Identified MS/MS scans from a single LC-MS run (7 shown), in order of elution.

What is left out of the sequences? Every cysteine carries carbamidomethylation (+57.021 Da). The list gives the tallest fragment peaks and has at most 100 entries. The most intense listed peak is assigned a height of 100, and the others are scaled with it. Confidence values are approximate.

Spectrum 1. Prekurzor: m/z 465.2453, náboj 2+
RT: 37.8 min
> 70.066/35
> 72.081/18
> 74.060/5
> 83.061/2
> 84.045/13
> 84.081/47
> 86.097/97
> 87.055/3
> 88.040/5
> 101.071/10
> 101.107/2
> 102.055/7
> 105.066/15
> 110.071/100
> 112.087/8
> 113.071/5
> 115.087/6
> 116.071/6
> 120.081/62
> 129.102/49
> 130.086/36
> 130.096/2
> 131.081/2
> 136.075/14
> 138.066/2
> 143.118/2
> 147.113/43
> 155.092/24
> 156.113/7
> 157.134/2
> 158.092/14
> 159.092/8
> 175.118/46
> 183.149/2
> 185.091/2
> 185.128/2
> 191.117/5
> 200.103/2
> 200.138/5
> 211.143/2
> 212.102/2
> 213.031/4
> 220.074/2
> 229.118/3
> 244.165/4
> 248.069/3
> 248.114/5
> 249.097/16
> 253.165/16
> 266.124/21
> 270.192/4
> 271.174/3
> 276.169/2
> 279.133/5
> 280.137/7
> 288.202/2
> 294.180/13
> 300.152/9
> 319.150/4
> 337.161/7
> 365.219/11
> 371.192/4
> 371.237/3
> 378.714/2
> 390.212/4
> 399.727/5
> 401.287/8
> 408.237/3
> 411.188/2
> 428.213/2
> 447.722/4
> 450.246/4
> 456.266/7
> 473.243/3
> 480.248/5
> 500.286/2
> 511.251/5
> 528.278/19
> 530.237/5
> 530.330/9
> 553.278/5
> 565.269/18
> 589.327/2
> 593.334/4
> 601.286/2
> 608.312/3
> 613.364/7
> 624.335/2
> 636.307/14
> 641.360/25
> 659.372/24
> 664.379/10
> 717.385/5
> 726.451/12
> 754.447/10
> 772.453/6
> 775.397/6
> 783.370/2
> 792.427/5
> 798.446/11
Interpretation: HQALDAFK - 99%
Modifications: none | Mass error: -0.7 ppm | Bond coverage: 7 of 7 | Taxon: Mytilus edulis
What each peak is: 110.071 = H immonium, 86.097 = L/I immonium, 120.081 = F immonium, 129.102 = y1-H2O, 84.081 = K-NH3 immonium, 147.113 = y1, 130.086 = y1-NH3, 266.124 = b2, 565.269 = b5, 249.097 = b2-NH3, 636.307 = b6, 294.180 = y2, 84.045 = Q-NH3 immonium, 365.219 = y3, 101.071 = Q immonium, 664.379 = y6, 337.161 = b3, 775.397 = y7-NH3, 248.114 = b2-H2O, 480.248 = y4, 792.427 = y7, 88.040 = D immonium, 371.192 = internal-ALDA, 593.334 = y5, 450.246 = b4, 319.150 = b3-H2O, 608.312 = a6, 229.118 = internal-LD, 101.107 = K immonium, 783.370 = b7, 200.103 = internal-QA, 185.128 = internal-AL, 428.213 = internal-QALD, 157.134 = internal-AL-CO, 276.169 = y2-H2O

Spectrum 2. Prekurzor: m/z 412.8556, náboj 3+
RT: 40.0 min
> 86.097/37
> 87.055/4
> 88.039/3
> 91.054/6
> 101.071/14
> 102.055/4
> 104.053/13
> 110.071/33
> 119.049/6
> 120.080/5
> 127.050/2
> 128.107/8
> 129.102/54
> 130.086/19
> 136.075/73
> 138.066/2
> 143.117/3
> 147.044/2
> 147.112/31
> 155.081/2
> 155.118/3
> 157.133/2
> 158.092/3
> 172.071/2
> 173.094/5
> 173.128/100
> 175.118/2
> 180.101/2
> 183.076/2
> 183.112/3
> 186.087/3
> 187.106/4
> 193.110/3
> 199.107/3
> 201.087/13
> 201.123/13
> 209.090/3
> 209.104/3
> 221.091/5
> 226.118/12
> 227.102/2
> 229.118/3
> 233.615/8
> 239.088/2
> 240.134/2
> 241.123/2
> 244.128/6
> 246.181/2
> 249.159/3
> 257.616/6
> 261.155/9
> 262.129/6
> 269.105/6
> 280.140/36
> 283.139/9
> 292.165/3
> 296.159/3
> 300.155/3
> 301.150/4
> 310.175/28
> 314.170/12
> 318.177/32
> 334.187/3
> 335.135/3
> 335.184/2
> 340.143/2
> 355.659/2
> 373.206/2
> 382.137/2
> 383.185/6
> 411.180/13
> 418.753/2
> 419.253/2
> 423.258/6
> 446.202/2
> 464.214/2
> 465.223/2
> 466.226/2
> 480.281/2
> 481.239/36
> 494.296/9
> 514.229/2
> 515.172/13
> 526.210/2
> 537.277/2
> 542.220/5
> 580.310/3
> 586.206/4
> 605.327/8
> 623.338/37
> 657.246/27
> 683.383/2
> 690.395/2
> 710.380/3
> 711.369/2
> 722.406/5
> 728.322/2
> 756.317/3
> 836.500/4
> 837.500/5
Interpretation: AAHMMDVYGNK - 99%
Modifications: none | Mass error: +1.8 ppm | Bond coverage: 8 of 10 | Taxon: Mytilus edulis
What each peak is: 136.075 = Y immonium, 129.102 = y1-H2O, 481.239 = y4, 280.140 = b3, 110.071 = H immonium, 318.177 = y3, 147.112 = y1, 657.246 = b6, 130.086 = y1-NH3, 411.180 = b4, 104.053 = M immonium, 515.172 = internal-HMMD, 261.155 = y2, 262.129 = b3-H2O, 383.185 = a4, 244.128 = y2-NH3, 542.220 = b5, 301.150 = y3-NH3, 87.055 = N immonium, 335.135 = internal-YGN, 756.317 = b7, 88.039 = D immonium, 580.310 = y5, 241.123 = y4^2, 340.143 = internal-AHM, 514.229 = a5, 464.214 = y4-NH3, 728.322 = a7

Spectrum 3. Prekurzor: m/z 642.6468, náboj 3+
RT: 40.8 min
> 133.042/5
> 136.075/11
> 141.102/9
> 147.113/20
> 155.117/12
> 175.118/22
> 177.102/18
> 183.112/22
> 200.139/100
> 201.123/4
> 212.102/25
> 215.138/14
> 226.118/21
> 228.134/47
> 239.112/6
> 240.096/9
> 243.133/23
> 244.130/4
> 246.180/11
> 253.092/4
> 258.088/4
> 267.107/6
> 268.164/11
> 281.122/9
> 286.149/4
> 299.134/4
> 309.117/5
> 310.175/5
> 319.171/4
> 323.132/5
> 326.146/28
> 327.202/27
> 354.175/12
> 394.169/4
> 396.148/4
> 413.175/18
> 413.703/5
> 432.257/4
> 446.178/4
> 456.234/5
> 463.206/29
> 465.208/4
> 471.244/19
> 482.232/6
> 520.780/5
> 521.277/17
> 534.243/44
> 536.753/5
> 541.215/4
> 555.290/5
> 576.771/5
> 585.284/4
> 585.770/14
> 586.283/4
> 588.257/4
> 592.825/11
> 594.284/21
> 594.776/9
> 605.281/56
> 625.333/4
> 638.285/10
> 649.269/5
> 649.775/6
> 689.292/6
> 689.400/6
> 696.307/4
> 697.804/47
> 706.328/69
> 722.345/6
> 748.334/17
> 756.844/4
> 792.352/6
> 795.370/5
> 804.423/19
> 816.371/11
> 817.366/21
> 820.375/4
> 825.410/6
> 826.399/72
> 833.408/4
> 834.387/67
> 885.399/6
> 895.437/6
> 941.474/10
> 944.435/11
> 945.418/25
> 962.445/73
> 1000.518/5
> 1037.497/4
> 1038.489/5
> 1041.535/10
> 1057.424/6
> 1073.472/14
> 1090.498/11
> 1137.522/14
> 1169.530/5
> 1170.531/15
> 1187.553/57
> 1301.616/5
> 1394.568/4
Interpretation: NLVSPNNPQQQTAACQR - 99%
Modifications: only the fixed ones | Mass error: +0.6 ppm | Bond coverage: 13 of 16 | Taxon: Mytilus edulis
What each peak is: 200.139 = a2, 962.445 = y8, 706.328 = y6, 834.387 = y7, 1187.553 = y10, 605.281 = y5, 228.134 = b2, 534.243 = y4, 463.206 = y3, 326.146 = internal-PNN, 327.202 = b3, 945.418 = y8-NH3, 212.102 = internal-PN, 175.118 = y1, 594.284 = y10^2, 817.366 = y7-NH3, 226.118 = internal-PQ, 413.175 = internal-SPNN, 748.334 = y13-NH3^2, 1170.531 = y10-NH3, 1073.472 = y9-NH3, 585.770 = y10-NH3^2, 354.175 = internal-PQQ, 944.435 = y8-H2O, 816.371 = y7-H2O, 1090.498 = y9, 281.122 = internal-SPN-H2O, 482.232 = internal-PQQQ, 689.292 = y6-NH3, 722.345 = b7-NH3, 133.042 = C(cam) immonium, 1301.616 = y11, 310.175 = b3-NH3, 536.753 = y9-H2O^2, 1169.530 = y10-H2O, 446.178 = y3-NH3, 625.333 = b6, 299.134 = internal-SPN, 244.130 = internal-TAA, 588.257 = y5-NH3, 585.284 = y10-H2O^2, 286.149 = y2-NH3, 756.844 = y13^2
Another precursor seems to contribute: LEVHDKEWVK/2 at m/z 641.84, with 147.113 = y1, 243.133 = b2, 246.180 = y2, 432.257 = y3, 689.400 = y5, 804.423 = y6, 1037.497 = b8

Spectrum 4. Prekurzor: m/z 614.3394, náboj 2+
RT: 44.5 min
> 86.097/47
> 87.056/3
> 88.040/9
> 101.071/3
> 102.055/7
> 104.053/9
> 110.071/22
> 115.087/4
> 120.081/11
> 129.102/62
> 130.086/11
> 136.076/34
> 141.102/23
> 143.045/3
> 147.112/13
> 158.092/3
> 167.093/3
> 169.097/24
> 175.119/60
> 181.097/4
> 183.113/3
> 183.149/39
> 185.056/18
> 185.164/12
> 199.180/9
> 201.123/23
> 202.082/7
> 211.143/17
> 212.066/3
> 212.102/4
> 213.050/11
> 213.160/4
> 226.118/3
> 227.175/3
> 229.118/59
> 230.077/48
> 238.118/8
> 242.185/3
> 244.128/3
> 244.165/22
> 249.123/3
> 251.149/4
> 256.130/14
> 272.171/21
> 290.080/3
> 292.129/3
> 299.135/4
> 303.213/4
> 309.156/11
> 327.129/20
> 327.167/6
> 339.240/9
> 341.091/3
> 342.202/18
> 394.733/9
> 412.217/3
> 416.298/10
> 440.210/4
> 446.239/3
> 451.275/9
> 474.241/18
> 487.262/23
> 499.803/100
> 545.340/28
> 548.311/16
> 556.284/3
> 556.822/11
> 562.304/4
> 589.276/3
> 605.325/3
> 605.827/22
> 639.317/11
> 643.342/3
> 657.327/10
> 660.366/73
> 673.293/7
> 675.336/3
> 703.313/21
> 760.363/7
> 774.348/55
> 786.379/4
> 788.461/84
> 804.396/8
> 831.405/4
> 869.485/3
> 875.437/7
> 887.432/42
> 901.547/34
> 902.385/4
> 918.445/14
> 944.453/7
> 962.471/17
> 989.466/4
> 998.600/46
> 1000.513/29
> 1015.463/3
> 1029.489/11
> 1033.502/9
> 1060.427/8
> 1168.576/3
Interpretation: DNPLKDELKR - 99%
Modifications: none | Mass error: +1.9 ppm | Bond coverage: 9 of 9 | Taxon: Mytilus edulis
What each peak is: 499.803 = y8^2, 788.461 = y6, 660.366 = y5, 175.119 = y1, 230.077 = b2, 86.097 = L/I immonium, 998.600 = y8, 183.149 = internal-PL-CO, 901.547 = y7, 545.340 = y4, 605.827 = precursor-NH3^2, 327.129 = b3, 211.143 = internal-PL, 548.311 = y9-NH3^2, 556.822 = y9^2, 213.050 = b2-NH3, 416.298 = y3, 394.733 = y6^2, 88.040 = a1, 339.240 = internal-PLK, 451.275 = y7^2, 102.055 = E immonium, 202.082 = a2, 299.135 = a3, 212.102 = internal-NP, 303.213 = y2, 440.210 = b4, 643.342 = y5-NH3, 212.066 = b2-H2O, 412.217 = a4, 158.092 = y1-NH3, 87.056 = N immonium, 244.128 = internal-KD, 242.185 = internal-LK
Another precursor seems to contribute: VEIIANDQGNR/2 at m/z 614.82, with 229.118 = b2, 342.202 = b3, 474.241 = y4, 703.313 = y6, 774.348 = y7, 887.432 = y8, 1000.513 = y9

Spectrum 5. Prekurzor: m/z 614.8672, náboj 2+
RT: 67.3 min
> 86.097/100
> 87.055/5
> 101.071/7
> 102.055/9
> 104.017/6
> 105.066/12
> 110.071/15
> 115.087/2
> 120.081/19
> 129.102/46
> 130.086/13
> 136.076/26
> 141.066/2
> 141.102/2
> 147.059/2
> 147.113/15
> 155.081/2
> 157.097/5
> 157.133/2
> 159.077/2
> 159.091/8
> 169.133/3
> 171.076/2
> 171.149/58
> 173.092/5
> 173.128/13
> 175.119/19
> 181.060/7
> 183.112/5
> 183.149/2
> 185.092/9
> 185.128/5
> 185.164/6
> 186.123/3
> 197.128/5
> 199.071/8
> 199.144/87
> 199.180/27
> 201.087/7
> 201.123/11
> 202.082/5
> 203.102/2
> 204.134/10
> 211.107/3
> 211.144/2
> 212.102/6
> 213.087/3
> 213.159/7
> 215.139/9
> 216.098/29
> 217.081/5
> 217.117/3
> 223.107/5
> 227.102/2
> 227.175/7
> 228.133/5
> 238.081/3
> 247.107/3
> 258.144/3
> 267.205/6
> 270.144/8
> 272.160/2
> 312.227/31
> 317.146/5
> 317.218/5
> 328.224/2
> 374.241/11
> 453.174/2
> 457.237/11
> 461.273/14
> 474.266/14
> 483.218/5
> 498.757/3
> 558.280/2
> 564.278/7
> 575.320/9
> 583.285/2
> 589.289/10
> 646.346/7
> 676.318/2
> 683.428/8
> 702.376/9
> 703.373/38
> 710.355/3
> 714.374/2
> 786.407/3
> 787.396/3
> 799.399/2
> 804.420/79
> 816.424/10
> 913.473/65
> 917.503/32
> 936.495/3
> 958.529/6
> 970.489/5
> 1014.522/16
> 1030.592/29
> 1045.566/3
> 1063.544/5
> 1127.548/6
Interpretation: VVLITGANSGLGK - 99%
Modifications: none | Mass error: +0.9 ppm | Bond coverage: 11 of 12 | Taxon: Mytilus edulis
What each peak is: 86.097 = L/I immonium, 199.144 = b2, 804.420 = y9, 171.149 = a2, 129.102 = y1-H2O, 703.373 = y8, 917.503 = y10, 312.227 = b3, 1030.592 = y11, 199.180 = internal-LI-CO, 147.113 = y1, 461.273 = y5, 130.086 = y1-NH3, 374.241 = y4, 204.134 = y2, 575.320 = y6, 215.139 = internal-IT, 213.159 = internal-VL, 227.175 = internal-LI, 646.346 = y7, 185.164 = internal-VL-CO, 87.055 = N immonium, 228.133 = internal-GLG, 317.218 = y3, 197.128 = internal-IT-H2O, 202.082 = internal-NS, 786.407 = y9-H2O, 787.396 = y9-NH3, 186.123 = y2-H2O, 258.144 = internal-SGL, 141.066 = internal-TG-H2O, 328.224 = internal-LIT, 272.160 = internal-ITG, 159.077 = internal-TG

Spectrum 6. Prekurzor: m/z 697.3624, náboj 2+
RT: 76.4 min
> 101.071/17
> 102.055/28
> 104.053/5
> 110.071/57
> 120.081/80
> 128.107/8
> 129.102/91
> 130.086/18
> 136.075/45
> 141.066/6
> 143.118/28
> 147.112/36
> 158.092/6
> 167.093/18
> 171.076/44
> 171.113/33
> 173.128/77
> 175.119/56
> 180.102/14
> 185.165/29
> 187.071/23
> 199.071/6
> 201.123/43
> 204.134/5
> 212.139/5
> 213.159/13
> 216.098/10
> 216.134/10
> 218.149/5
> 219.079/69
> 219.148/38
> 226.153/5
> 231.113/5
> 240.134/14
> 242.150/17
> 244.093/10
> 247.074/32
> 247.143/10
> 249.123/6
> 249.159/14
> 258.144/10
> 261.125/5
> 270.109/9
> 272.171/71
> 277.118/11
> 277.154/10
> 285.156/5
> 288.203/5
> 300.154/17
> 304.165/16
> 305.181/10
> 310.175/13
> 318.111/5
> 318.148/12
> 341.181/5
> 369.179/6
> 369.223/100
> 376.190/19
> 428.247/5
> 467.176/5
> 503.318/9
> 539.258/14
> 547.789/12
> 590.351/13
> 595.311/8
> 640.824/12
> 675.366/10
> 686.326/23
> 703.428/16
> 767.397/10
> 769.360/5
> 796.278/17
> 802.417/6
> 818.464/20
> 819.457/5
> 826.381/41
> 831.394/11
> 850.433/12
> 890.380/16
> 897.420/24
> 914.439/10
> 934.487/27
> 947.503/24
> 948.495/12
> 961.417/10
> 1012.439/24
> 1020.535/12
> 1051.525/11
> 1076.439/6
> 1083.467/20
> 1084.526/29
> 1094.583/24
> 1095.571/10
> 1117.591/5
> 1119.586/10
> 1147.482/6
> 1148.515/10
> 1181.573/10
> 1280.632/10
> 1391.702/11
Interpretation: LGEFEDLSKVEK - 99%
Modifications: none | Mass error: -2.4 ppm | Bond coverage: 9 of 11
What each peak is: 129.102 = y1-H2O, 120.081 = F immonium, 147.112 = y1, 171.113 = b2, 143.118 = a2, 102.055 = E immonium, 1094.583 = y9, 947.503 = y8, 818.464 = y7, 130.086 = y1-NH3, 300.154 = b3, 703.428 = y6, 590.351 = y5, 640.824 = y11^2, 547.789 = y9^2, 258.144 = y2-H2O, 1280.632 = y11, 503.318 = y4

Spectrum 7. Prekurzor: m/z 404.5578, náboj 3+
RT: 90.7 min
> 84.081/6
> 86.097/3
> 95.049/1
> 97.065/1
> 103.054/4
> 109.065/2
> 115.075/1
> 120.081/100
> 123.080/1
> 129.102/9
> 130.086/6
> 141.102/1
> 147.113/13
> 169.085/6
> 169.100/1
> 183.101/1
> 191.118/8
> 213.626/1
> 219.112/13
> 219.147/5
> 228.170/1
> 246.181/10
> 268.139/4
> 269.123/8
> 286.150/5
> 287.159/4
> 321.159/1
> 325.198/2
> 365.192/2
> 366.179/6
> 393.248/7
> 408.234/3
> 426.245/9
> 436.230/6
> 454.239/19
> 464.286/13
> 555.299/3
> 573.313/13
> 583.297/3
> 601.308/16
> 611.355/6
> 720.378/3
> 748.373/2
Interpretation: ERPAFFAFVK - 99%
Modifications: none | Mass error: +1.4 ppm | Bond coverage: 7 of 9 | Taxon: Mytilus edulis
What each peak is: 120.081 = F immonium, 454.239 = b4, 601.308 = b5, 464.286 = y4, 147.113 = y1, 573.313 = a5, 219.112 = b4-NH3^2, 246.181 = y2, 426.245 = a4, 129.102 = y1-H2O, 269.123 = b2-NH3, 393.248 = y3, 130.086 = y1-NH3, 366.179 = b3-NH3, 84.081 = K-NH3 immonium, 611.355 = y5, 436.230 = b4-H2O, 286.150 = b2, 268.139 = b2-H2O, 583.297 = b5-H2O, 720.378 = a6, 365.192 = b3-H2O, 748.373 = b6, 325.198 = internal-RPA, 228.170 = y2-H2O, 183.101 = b3-H2O^2

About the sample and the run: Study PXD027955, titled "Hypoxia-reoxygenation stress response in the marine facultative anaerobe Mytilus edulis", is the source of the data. Sampled organism(s): Mytilus edulis. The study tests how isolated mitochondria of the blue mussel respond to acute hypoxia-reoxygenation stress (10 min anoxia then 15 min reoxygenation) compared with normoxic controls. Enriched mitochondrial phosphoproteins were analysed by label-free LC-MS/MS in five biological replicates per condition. Experimental condition: material: digestive gland mitochondria; extract: phosphoprotein enrichment; treatment: hypoxia-reoxygenation (10 min anoxia, 15 min reoxygenation). For digestion, trypsin was used. Analysis was carried out on Q Exactive.